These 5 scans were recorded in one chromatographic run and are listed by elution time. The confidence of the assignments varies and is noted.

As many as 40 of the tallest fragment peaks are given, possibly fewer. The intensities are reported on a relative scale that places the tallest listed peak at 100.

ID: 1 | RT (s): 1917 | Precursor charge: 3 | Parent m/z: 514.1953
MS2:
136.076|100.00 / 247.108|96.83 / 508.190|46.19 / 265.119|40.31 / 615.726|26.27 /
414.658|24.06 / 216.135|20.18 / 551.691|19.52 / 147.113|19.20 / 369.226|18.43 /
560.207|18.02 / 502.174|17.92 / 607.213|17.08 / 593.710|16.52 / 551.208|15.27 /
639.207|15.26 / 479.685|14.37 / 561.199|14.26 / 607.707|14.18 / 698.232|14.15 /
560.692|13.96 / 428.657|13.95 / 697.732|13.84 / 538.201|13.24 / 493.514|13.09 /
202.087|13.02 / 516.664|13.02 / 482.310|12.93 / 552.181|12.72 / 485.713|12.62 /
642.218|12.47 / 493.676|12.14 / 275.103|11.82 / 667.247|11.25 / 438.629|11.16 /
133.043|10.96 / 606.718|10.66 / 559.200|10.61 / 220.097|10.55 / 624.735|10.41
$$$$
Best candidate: EYEATLEEC(+57.02)C(+57.02)AK + a potassium ion in place of a proton (+37.956 Da) (site open)
Probability: 40%
Labelled peaks: 133.043 = immonium C(cam) | 136.076 = immonium Y | 147.113 = y(1) | 265.119 = a(2) | 275.103 = b(2)-H2O | 508.190 = precursor-H2O+++ | 538.201 = y(4) | 551.208 = y(9)-H2O++ | 551.691 = y(9)-NH3++ | 560.207 = y(9)++ | 615.726 = y(10)-H2O++ | 624.735 = y(10)++ | 667.247 = y(5) | 697.732 = y(11)-NH3++ | 698.232 = y(11)-NH3++ iso1

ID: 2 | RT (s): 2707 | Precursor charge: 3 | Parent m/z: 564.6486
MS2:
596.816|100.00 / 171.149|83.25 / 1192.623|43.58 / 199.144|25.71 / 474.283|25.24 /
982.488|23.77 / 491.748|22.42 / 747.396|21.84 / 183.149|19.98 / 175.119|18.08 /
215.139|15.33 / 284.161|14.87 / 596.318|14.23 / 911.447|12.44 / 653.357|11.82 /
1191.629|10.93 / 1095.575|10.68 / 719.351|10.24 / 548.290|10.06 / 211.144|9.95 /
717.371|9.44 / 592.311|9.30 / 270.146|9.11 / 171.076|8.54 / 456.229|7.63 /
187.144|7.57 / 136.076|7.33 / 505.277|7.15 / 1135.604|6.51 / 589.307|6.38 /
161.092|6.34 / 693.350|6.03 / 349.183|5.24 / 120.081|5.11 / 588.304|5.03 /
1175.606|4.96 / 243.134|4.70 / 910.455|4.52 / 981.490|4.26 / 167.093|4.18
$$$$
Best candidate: KKELEEIVQPIISK, carrying a calcium ion in place of two protons (+37.947 Da) at an undetermined site
Probability: 40%
Also possible: LAAHGNARPVTRGAGSR at M+1 - 15%
The fragments do not clearly separate these candidates.
Labelled peaks, assuming the first: 1135.604 = b(9)

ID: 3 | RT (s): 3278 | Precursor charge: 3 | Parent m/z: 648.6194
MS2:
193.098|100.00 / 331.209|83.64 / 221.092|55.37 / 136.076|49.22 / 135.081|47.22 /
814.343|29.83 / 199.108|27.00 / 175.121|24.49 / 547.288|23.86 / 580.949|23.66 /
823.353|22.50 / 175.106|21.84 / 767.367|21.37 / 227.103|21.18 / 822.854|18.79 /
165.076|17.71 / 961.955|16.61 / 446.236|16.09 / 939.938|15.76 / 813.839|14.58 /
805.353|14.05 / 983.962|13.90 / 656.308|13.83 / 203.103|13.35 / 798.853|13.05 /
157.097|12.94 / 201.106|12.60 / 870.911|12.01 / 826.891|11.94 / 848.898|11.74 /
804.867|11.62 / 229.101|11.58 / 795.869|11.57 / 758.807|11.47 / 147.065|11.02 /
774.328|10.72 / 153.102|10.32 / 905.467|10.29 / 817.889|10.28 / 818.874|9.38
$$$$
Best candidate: TTPPMLDSDGSFFLYSK plus a calcium ion in place of two protons (+37.947 Da), site not determined
Probability: 40%
Labelled peaks: 136.076 = immonium Y | 175.106 = a(2) | 199.108 = y(3)++ | 203.103 = b(2) | 446.236 = y(7)++ | 774.328 = y(13)++ | 814.343 = y(14)-NH3++ | 822.854 = y(14)++ | 823.353 = y(14)++ iso1

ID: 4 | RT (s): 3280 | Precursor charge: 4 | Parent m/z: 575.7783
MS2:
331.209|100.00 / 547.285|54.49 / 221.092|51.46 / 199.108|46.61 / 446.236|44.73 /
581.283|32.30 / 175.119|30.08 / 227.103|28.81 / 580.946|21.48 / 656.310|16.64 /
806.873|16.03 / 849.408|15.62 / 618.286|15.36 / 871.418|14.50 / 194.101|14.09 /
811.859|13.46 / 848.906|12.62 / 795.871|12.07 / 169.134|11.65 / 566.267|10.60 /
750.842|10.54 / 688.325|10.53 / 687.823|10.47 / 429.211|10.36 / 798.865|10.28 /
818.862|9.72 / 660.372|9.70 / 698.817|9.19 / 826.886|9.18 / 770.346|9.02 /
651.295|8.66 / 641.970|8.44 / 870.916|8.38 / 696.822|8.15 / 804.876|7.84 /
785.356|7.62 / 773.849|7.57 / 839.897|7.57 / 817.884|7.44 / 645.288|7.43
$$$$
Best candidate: LSELLRYYTSASGDEMVSLK plus a potassium ion in place of a proton (+37.956 Da), site not determined
Probability: 40%
Also possible: EELGKVGSQSSFSGSMEIIEVS - 15%
The fragments do not clearly separate these candidates.
Labelled peaks, assuming the first: none made

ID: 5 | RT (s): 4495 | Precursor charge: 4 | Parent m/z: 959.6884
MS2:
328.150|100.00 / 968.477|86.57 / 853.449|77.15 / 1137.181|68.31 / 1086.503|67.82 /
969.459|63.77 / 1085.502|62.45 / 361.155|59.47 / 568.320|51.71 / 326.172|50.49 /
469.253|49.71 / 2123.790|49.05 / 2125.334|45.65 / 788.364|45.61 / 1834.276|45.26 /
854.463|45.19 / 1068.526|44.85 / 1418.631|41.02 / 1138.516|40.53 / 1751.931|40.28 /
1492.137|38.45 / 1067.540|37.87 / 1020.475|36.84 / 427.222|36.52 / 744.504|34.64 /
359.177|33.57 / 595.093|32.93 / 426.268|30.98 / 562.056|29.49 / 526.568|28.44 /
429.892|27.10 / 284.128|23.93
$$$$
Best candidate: TPEVTC(+57.02)VVVDVSHEDPEVQFNWYVDGVEVHNAK plus a calcium ion in place of two protons (+37.947 Da), site not determined
Probability: 40%
Labelled peaks: 326.172 = PEV internal | 328.150 = b(3) | 359.177 = C(+57.02)VV internal | 361.155 = VTC(+57.02) internal | 427.222 = b(4) | 469.253 = y(4) | 568.320 = y(5) | 853.449 = y(8) | 854.463 = y(8) iso1 | 968.477 = y(9) | 1067.540 = y(10) | 1068.526 = y(10) iso1 | 1137.181 = y(29)+++ | 1492.137 = b(25)++

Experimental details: Material from Mus musculus was analysed. The study characterises proteins bound to LINE-1 ORF1p in testes of piRNA-deficient Maelstrom null mice, where ORF1p forms cytoplasmic aggregates in spermatocytes. Anti-ORF1p co-immunoprecipitations were compared with beads-only and IgG isotype controls in two independent experiments. The design also includes higher-stringency washes (300 mM KCl) and RNase treatment of extracts before immunoprecipitation. Recorded for this sample: strain: C57BL/6; material: testis extract; genotype: Mael knockout; time: 3 months of age; treatment: IgG isotype control pull-down; rnase treatment: none. The digesting enzyme was trypsin. Instrument and fragmentation method: Q Exactive, HCD.